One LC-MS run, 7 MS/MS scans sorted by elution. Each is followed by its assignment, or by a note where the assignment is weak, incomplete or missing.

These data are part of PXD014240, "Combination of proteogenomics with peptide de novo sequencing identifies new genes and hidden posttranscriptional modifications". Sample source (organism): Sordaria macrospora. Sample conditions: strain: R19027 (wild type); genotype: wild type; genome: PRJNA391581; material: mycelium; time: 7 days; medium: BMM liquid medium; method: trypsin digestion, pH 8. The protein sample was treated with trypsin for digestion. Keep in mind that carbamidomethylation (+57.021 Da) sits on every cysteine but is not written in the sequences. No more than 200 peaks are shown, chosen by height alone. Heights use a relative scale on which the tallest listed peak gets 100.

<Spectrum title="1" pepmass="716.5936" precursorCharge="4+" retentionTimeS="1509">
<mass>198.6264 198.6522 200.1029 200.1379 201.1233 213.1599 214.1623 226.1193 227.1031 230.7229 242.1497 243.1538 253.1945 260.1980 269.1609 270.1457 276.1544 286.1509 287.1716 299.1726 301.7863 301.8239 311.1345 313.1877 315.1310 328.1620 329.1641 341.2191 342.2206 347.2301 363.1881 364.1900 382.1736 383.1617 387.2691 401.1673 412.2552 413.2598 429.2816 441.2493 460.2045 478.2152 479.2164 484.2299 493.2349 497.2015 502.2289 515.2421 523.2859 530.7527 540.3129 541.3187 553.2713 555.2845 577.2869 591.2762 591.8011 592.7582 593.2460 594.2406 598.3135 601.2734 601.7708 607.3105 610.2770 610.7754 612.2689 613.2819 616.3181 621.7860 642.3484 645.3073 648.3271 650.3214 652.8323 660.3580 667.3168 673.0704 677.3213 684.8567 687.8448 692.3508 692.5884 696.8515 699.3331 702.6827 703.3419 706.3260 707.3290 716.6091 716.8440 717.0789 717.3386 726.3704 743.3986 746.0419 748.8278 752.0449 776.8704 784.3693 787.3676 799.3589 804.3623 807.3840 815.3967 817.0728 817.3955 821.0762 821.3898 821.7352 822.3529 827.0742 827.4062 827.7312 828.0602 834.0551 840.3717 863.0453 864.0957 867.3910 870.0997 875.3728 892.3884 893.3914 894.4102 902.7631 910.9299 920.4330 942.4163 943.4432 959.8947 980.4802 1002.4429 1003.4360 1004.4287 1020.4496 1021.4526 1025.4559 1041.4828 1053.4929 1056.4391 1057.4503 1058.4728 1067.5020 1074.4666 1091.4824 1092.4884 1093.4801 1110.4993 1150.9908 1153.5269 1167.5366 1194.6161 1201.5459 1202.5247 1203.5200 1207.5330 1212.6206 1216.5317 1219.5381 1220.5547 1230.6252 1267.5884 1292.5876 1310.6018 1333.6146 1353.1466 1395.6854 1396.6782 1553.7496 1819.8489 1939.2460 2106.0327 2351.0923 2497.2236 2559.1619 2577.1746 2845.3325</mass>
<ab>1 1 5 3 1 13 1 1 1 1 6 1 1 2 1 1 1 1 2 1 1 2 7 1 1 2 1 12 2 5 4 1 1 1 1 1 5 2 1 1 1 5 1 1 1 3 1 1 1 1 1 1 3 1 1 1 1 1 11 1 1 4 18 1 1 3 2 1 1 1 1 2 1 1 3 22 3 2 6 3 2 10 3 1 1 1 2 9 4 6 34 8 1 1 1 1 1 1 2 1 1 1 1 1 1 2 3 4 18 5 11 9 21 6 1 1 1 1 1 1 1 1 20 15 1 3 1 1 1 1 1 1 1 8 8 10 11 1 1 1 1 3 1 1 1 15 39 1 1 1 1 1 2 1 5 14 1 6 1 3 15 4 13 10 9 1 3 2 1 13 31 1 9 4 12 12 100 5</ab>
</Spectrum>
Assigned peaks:
- y2 +LK, 260.1980
- y3 +S, 347.2301
- y6 +PSE, 660.3580
- y9 +PST[Phospho], 1025.4559
- y11 +ER, 1310.6018
- y14++ +TAD, 799.3589
- y22, 2351.0923
- y22+++, 784.3693
- y24 +PE, 2577.1746
- y25++ +K, 1353.1466
- b3 +SAK, 287.1716
- b10++, 493.2349
- b12++ +PA, 577.2869
- b16, 1553.7496
- y6-H2O, 642.3484
- y7-H3PO4, 743.3986
- y11-H3PO4, 1212.6206
- y11-H2O, 1292.5876
- y22-NH3++, 1167.5366
- y24-H2O, 2559.1619
- b3-H2O, 269.1609
- b3-NH3, 270.1457
- b10-H2O++, 484.2299
- b21-H3PO4, 2106.0327
- internal PSES, 401.1673
Plausible peptides:
#1 SAKPEGGRDSPALTADERPST[Phospho]PSESLK: toss-up
#2 SAKPEGGRDSPALTADERPS[Phospho]TPSESLK: long shot

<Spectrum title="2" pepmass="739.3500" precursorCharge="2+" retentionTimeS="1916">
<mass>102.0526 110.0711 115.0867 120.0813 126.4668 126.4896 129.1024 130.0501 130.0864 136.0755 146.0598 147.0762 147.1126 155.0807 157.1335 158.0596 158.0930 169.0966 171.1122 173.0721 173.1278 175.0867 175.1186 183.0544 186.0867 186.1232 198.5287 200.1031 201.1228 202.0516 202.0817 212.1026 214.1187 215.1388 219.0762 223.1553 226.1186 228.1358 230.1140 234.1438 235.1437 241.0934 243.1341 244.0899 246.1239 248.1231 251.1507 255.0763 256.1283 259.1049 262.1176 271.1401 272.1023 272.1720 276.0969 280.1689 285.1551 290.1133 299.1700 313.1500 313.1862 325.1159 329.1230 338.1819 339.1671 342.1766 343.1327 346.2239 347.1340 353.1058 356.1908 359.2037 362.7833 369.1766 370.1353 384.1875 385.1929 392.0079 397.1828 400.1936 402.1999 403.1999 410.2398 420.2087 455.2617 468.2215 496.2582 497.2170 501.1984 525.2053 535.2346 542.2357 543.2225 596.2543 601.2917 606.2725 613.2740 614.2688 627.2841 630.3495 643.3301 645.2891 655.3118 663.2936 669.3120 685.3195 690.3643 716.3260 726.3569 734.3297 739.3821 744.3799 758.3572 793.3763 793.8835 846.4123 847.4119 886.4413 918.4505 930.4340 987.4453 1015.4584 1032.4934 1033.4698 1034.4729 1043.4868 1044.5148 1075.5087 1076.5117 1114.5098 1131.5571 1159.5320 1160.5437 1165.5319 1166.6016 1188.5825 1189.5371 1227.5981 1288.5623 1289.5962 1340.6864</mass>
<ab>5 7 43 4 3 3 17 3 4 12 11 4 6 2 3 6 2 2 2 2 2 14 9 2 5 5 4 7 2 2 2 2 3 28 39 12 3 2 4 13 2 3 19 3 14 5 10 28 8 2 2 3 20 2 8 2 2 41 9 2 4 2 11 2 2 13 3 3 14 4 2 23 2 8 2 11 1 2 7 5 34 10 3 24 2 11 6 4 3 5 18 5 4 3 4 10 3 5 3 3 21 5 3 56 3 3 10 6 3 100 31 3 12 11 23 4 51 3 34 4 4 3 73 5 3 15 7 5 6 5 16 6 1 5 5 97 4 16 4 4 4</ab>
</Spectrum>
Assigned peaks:
- y1 +K, 147.1126
- y2 +S, 234.1438
- y4 +GE, 420.2087
- y5 +D, 535.2346
- y6 +A, 606.2725
- y7 +G, 663.2936
- y8 +A, 734.3297
- y9 +I, 847.4119
- y10 +A, 918.4505
- y11 +N, 1032.4934
- y12 +V, 1131.5571
- y13 +G, 1188.5825
- b2 +AW[Dioxidation], 290.1133
- b3 +G, 347.1340
- y1-H2O, 129.1024
- y1-NH3, 130.0864
- y4-H2O, 402.1999
- y8-H2O, 716.3260
- y11-NH3, 1015.4584
- b2-H2O, 272.1023
- b3-H2O, 329.1230
- b5-H2O, 542.2357
- b5-NH3, 543.2225
- b6-H2O, 613.2740
- b7-H2O, 726.3569
- a2, 262.1176
- internal NA-CO, 158.0930
- internal NA, 186.0867
- internal VN-CO, 186.1232
- internal AGA, 200.1031
- internal VN, 214.1187
- internal GAD, 244.0899
- internal GVN, 271.1401
- internal W[Dioxidation]G, 276.0969
- internal VNA, 285.1551
- internal NAI, 299.1700
- internal AIAG, 313.1862
- internal GVNA, 342.1766
- y4-H2O isotope, 403.1999
Plausible peptides:
#1 AW[Dioxidation]GVNAIAGADGESK: very likely
Mass error: +0.7 ppm
Bond coverage: 12 of 14
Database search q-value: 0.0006

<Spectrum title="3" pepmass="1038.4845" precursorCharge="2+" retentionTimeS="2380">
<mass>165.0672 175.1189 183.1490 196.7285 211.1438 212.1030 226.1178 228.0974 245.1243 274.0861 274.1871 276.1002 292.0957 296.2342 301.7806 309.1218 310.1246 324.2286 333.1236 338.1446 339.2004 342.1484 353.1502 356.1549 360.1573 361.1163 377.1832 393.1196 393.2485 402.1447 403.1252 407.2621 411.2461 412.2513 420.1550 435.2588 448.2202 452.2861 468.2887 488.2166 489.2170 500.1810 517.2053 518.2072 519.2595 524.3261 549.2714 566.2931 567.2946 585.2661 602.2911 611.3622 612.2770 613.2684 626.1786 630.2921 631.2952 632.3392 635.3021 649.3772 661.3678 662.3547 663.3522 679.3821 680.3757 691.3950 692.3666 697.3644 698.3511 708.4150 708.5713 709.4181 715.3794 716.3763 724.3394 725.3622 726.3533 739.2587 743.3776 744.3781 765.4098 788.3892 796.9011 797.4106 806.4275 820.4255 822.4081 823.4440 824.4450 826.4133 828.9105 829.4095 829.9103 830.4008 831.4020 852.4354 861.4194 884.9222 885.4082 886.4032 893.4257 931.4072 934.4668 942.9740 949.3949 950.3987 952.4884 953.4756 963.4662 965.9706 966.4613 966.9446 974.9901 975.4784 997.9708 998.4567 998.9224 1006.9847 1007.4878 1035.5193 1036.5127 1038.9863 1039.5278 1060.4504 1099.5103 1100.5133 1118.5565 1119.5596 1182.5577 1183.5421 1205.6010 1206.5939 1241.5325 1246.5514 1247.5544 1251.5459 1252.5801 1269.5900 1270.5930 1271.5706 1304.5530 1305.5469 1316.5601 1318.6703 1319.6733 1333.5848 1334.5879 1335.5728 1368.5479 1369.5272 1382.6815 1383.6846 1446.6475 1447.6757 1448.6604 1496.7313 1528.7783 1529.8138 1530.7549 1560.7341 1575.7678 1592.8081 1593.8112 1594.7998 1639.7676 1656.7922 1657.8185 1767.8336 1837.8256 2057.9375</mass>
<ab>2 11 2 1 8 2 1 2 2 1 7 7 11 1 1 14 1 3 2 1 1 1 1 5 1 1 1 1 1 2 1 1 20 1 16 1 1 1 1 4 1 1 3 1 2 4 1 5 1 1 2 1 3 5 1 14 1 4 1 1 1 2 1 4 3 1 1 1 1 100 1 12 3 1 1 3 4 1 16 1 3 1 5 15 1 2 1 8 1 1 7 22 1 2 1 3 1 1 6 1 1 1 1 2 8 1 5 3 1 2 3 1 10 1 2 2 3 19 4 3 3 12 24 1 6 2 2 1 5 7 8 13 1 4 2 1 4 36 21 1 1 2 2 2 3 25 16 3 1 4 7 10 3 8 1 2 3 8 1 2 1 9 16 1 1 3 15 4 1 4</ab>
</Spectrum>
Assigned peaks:
- y1 +R, 175.1189
- y2 +V, 274.1871
- y3 +H, 411.2461
- y4 +L, 524.3261
- y5 +S, 611.3622
- y6 +P, 708.4150
- y7 +D, 823.4440
- y8 +E, 952.4884
- y10 +MM[Dioxidation], 1246.5514
- y11 +S, 1333.5848
- y12 +I, 1446.6475
- y14 +PL, 1656.7922
- y14++, 828.9105
- y16++ +M[Oxidation]Q, 966.4613
- b3 +SGM[Oxidation], 292.0957
- b4 +Q, 420.1550
- b5 +P, 517.2053
- b6 +L, 630.2921
- b7 +I, 743.3776
- b8 +S, 830.4008
- b12, 1368.5479
- y6-NH3, 691.3950
- y7-NH3, 806.4275
- y8-H2O, 934.4668
- y11-NH3, 1316.5601
- y14-NH3, 1639.7676
- y15-NH3, 1767.8336
- b3-CH4SO, 228.0974
- b3-H2O, 274.0861
- b4-CH4SO, 356.1549
- b4-H2O, 402.1447
- b4-NH3, 403.1252
- b5-NH3, 500.1810
- b6-CH4SO, 566.2931
- b6-H2O, 612.2770
- b6-NH3, 613.2684
- b7-CH4SO, 679.3821
- b7-H2O, 725.3622
- b7-NH3, 726.3533
- b12-CH4SO, 1304.5530
- a7, 715.3794
- internal PL-CO, 183.1490
- internal PL, 211.1438
- internal QP, 226.1178
- internal M[Oxidation]Q, 276.1002
- internal PLI, 324.2286
- internal GM[Oxidation]Q, 333.1236
- internal QPL, 339.2004
- internal QPLI, 452.2861
- y3 isotope, 412.2513
- b5 isotope, 518.2072
- b6-CH4SO isotope, 567.2946
- b6 isotope, 631.2952
- y6 isotope, 709.4181
- a7 isotope, 716.3763
- b7 isotope, 744.3781
- y7 isotope, 824.4450
- b8 isotope, 831.4020
- y10 isotope, 1247.5544
- y11 isotope, 1334.5879
Plausible peptides:
#1 SGM[Oxidation]QPLISMM[Dioxidation]EDPSLHVR: likely
#2 SGM[Oxidation]QPLISM[Dioxidation]MEDPSLHVR: long shot

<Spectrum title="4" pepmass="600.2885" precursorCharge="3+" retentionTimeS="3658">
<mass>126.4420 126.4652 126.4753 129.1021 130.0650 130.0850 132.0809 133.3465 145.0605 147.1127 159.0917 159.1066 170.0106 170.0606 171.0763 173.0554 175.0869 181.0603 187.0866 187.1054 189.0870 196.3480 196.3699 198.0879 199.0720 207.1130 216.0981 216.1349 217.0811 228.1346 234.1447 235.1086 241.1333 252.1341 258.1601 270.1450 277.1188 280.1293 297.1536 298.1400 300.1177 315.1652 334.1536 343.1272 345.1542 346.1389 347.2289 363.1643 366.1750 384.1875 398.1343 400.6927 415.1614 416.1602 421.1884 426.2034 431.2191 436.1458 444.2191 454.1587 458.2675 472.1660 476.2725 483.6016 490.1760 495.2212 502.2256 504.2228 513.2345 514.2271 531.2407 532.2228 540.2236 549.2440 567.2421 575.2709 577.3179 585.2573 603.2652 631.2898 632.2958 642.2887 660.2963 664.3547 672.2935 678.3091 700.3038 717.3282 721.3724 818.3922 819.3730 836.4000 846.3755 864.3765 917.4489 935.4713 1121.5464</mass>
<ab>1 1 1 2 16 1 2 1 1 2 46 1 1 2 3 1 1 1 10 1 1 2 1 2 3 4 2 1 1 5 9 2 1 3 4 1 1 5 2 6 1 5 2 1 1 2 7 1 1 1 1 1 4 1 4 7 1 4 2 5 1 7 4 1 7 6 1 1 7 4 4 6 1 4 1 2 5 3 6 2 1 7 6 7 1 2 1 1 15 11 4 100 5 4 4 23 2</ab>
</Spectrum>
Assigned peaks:
- y1 +K, 147.1127
- y2 +S, 234.1447
- y3 +I, 347.2289
- y4 +E, 476.2725
- y5 +T, 577.3179
- y6 +S, 664.3547
- y7 +G, 721.3724
- y8 +N[Deamidated], 836.4000
- y9 +V, 935.4713
- y10 +W, 1121.5464
- b2 +ES, 217.0811
- b5 +VQS, 531.2407
- b6 +F, 678.3091
- y1-H2O, 129.1021
- y1-NH3, 130.0850
- y2-H2O, 216.1349
- y8-H2O, 818.3922
- y8-NH3, 819.3730
- y9-H2O, 917.4489
- b2-H2O, 199.0720
- b3-H2O, 298.1400
- b5-H2O, 513.2345
- b6-H2O, 660.2963
- b7-H2O, 846.3755
- a2, 189.0870
- internal GS, 145.0605
- internal N[Deamidated]G, 173.0554
- internal QS-H2O, 198.0879
- internal SF-CO, 207.1130
- internal QS, 216.0981
- internal VQ, 228.1346
- internal SF, 235.1086
- internal SVQ-H2O, 297.1536
- internal SVQ, 315.1652
- internal FW, 334.1536
- internal QSF-H2O, 345.1542
- internal QSF, 363.1643
- internal SFW, 421.1884
- internal QSFW, 549.2440
- Imm-W, 159.0917
Plausible peptides:
#1 ESVQSFWVN[Deamidated]GSTEISK: near certain
Mass error: +0.9 ppm
Bond coverage: 12 of 15
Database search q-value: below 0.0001

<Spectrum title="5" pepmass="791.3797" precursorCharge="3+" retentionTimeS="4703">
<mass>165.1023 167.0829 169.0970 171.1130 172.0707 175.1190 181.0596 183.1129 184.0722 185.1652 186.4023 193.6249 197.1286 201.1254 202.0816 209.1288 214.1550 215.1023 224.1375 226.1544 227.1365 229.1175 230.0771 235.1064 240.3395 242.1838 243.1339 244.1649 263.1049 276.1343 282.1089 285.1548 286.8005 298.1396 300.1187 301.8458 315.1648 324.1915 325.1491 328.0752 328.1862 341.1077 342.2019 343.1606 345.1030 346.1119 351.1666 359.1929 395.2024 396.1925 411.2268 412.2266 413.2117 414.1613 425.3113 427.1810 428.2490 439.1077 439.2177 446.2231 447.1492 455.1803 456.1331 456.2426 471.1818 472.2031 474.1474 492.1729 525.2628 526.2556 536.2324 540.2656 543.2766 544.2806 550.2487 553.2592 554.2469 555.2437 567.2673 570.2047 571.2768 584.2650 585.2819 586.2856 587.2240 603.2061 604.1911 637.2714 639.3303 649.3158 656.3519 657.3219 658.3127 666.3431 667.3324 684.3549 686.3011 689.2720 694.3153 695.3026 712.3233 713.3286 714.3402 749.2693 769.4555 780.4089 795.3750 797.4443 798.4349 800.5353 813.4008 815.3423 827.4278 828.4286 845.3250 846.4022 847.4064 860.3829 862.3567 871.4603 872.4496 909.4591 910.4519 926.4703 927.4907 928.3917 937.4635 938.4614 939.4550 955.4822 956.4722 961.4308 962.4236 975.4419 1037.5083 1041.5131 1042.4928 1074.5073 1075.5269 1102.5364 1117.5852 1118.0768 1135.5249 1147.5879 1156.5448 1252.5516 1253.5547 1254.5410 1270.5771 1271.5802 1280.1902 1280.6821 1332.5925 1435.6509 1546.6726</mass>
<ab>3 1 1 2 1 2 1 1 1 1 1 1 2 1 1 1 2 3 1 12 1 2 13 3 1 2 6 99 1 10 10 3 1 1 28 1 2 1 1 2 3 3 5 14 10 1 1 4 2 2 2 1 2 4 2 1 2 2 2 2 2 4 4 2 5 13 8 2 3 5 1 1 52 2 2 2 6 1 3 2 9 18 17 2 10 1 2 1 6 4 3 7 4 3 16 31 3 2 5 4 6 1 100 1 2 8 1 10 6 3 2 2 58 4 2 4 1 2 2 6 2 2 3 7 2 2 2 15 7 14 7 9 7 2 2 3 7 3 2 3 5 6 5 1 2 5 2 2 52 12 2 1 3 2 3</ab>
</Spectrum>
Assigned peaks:
- y2 +PK, 244.1649
- y3 +D, 359.1929
- y4 +S, 446.2231
- y5 +P, 543.2766
- y6 +N, 657.3219
- y7 +G, 714.3402
- y8 +L, 827.4278
- y9 +Q, 955.4822
- y10 +F, 1102.5364
- b2 +LN[Deamidated], 229.1175
- b3 +N, 343.1606
- b4 +L, 456.2426
- b5 +E, 585.2819
- b6 +V, 684.3549
- b7 +L, 797.4443
- b8 +E, 926.4703
- b9 +D, 1041.5131
- b11 +ND, 1270.5771
- y2-H2O, 226.1544
- y2-NH3, 227.1365
- y4-NH3++, 215.1023
- y5-H2O, 525.2628
- y5-NH3, 526.2556
- y9-H2O, 937.4635
- y9-NH3, 938.4614
- b3-H2O, 325.1491
- b4-NH3, 439.2177
- b5-H2O, 567.2673
- b6-H2O, 666.3431
- b6-NH3, 667.3324
- b7-NH3, 780.4089
- b8-NH3, 909.4591
- b11-H2O, 1252.5516
- a2, 201.1254
- a3, 315.1648
- a4, 428.2490
- internal LG, 171.1130
- internal GN, 172.0707
- internal N[Deamidated]N-CO, 202.0816
- internal N[Deamidated]N, 230.0771
- internal LE, 243.1339
- internal FQ, 276.1343
- internal PSD-H2O, 282.1089
- internal LGN, 285.1548
- internal PSD, 300.1187
- internal LEV-H2O, 324.1915
- internal LEV, 342.2019
- internal DND, 345.1030
- internal QLGN, 413.2117
- internal NPSD, 414.1613
- internal N[Deamidated]NLE, 472.2031
- internal EDND, 474.1474
- internal DNDF, 492.1729
- y5 isotope, 544.2806
- b5 isotope, 586.2856
- y8 isotope, 828.4286
- b11-H2O isotope, 1253.5547
- b11 isotope, 1271.5802
Plausible peptides:
#1 LN[Deamidated]NLEVLEDNDFQLGNPSDPK: very likely
Mass error: -0.3 ppm
Bond coverage: 17 of 20
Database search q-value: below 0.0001

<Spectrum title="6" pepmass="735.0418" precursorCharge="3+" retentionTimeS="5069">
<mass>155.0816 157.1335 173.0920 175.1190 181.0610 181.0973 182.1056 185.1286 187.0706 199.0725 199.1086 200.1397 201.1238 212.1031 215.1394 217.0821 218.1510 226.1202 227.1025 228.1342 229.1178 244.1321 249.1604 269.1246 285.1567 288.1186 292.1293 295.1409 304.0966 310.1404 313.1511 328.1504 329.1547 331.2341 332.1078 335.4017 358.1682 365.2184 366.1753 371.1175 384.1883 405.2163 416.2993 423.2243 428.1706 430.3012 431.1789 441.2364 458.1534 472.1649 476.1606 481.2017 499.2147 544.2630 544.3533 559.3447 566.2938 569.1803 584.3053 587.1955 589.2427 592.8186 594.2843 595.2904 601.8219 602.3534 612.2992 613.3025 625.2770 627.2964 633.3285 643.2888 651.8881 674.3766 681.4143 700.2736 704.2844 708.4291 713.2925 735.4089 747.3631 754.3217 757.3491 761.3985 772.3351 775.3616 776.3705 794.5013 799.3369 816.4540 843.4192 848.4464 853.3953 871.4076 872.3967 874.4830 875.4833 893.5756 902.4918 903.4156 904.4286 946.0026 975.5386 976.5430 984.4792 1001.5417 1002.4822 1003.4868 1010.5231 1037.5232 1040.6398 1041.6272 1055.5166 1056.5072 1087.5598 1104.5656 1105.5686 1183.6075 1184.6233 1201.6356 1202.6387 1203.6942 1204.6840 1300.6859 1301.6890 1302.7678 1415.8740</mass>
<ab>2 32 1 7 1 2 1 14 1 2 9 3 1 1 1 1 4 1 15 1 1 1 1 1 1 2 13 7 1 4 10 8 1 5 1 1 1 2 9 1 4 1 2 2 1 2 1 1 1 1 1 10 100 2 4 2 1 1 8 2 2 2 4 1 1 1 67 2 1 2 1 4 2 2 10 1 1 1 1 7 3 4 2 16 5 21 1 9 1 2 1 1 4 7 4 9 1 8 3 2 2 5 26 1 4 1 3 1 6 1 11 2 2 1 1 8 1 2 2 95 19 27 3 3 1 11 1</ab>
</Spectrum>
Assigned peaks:
- y2 +AK, 218.1510
- y3 +L, 331.2341
- y4 +V, 430.3012
- y5 +E, 559.3447
- y6 +D, 674.3766
- y7 +S, 761.3985
- y8 +L, 874.4830
- y9 +T, 975.5386
- y10 +E, 1104.5656
- y11 +P, 1201.6356
- y12 +V, 1300.6859
- y17++, 946.0026
- b2 +[Delta:H(2)C(2)]-AG, 155.0816
- b3 +G, 212.1031
- b4 +T, 313.1511
- b5 +A, 384.1883
- b6 +D, 499.2147
- b7 +L, 612.2992
- b8 +Y, 775.3616
- b9 +Q, 903.4156
- b10 +V, 1002.4822
- y2-H2O, 200.1397
- y2-NH3, 201.1238
- y10-NH3, 1087.5598
- y11-H2O, 1183.6075
- y11-NH3, 1184.6233
- b4-H2O, 295.1409
- b5-H2O, 366.1753
- b6-H2O, 481.2017
- b7-H2O, 594.2843
- b8-H2O, 757.3491
- b10-H2O, 984.4792
- a4, 285.1567
- a7, 584.3053
- a8, 747.3631
- internal LA-CO, 157.1335
- internal TA, 173.0920
- internal LA, 185.1286
- internal AD, 187.0706
- internal PE-CO, 199.1086
- internal TL, 215.1394
- internal PE, 227.1025
- internal QV, 228.1342
- internal DL, 229.1178
- internal TAD, 288.1186
- internal YQ, 292.1293
- internal PET-H2O, 310.1404
- internal PET, 328.1504
- internal SDE, 332.1078
- internal LYQ, 405.2163
- internal SDEV, 431.1789
- internal PETL, 441.2364
- internal PETLSD, 643.2888
- internal PET isotope, 329.1547
- b7-H2O isotope, 595.2904
- b7 isotope, 613.3025
- b8 isotope, 776.3705
- y8 isotope, 875.4833
- y9 isotope, 976.5430
- b10 isotope, 1003.4868
- y10 isotope, 1105.5686
- y11 isotope, 1202.6387
- y12 isotope, 1301.6890
Plausible peptides:
#1 [Delta:H(2)C(2)]-AGGTADLYQVPETLSDEVLAK: very likely
Mass error: -0.9 ppm
Bond coverage: 18 of 20
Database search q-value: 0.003

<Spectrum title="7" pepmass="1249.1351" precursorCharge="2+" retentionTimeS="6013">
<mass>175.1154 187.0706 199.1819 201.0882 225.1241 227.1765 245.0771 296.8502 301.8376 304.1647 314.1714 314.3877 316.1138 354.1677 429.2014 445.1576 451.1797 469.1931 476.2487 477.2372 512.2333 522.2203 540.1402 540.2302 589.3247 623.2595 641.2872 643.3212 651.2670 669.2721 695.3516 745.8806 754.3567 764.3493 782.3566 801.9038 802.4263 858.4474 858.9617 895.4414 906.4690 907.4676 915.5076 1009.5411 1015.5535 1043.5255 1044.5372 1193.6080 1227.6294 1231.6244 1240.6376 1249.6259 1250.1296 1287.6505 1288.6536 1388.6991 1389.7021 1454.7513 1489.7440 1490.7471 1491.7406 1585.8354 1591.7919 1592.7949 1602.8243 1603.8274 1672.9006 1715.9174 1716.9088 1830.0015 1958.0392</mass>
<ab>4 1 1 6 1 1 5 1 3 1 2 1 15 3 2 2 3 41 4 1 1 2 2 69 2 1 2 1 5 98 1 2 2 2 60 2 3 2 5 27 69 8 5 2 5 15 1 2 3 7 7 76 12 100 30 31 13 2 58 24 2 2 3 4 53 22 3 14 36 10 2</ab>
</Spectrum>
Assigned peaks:
- y2 +ER, 304.1647
- y4 +TA, 476.2487
- y5 +L, 589.3247
- y8 +PGY, 906.4690
- y9 +H, 1043.5255
- y11 +PF, 1287.6505
- y12 +T, 1388.6991
- y13 +T, 1489.7440
- y14 +I, 1602.8243
- y15 +I, 1715.9174
- y17 +EI, 1958.0392
- b4, 469.1931
- b5 +A, 540.2302
- b6 +E, 669.2721
- b7 +I, 782.3566
- b8 +I, 895.4414
- b13, 1454.7513
- b14 +H, 1591.7919
- b2-H2O, 225.1241
- b3-H2O, 354.1677
- b4-H2O, 451.1797
- b5-H2O, 522.2203
- b6-H2O, 651.2670
- b7-H2O, 764.3493
- a5, 512.2333
- a7, 754.3567
- internal II-CO, 199.1819
- internal AE, 201.0882
- internal II, 227.1765
- internal AEI, 314.1714
- y8 isotope, 907.4676
- y9 isotope, 1044.5372
- y11 isotope, 1288.6536
- y12 isotope, 1389.7021
- y13 isotope, 1490.7471
- y13 2nd isotope, 1491.7406
- b14 isotope, 1592.7949
- y14 isotope, 1603.8274
Plausible peptides:
#1 ELED[Dehydrated]AEIIITTPFHPGYLTAER: toss-up
#2 E[Dehydrated]LEDAEIIITTPFHPGYLTAER: long shot
#3 ELE[Dehydrated]DAEIIITTPFHPGYLTAER: long shot